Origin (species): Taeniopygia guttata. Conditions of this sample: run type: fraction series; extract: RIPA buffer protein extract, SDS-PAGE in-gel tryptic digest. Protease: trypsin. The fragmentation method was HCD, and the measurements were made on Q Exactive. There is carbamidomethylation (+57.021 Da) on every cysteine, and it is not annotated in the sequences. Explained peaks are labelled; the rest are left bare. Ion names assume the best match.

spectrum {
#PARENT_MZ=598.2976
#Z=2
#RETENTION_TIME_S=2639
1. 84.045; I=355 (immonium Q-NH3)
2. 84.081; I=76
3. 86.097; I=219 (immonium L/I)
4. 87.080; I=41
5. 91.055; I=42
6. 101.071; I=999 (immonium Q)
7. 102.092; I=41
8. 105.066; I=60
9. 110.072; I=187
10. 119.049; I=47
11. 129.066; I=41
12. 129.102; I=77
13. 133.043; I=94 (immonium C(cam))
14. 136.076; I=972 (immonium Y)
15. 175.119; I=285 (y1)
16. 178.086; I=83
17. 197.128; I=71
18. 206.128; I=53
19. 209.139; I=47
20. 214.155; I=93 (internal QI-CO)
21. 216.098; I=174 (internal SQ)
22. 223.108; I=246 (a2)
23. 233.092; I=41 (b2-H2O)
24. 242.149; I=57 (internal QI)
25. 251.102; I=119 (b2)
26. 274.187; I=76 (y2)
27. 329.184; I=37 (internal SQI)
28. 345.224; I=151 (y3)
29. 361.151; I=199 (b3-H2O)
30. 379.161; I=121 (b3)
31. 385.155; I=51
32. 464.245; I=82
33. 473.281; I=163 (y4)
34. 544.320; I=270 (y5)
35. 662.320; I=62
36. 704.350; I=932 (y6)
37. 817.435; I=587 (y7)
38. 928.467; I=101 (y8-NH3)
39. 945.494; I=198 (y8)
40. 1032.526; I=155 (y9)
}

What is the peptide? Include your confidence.
YSQICAQAVR
Reliability: confident, 99%

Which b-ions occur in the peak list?
b2 and b3.

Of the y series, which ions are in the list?
y1, y2, y3, y4, y5, y6, y7, y8 and y9.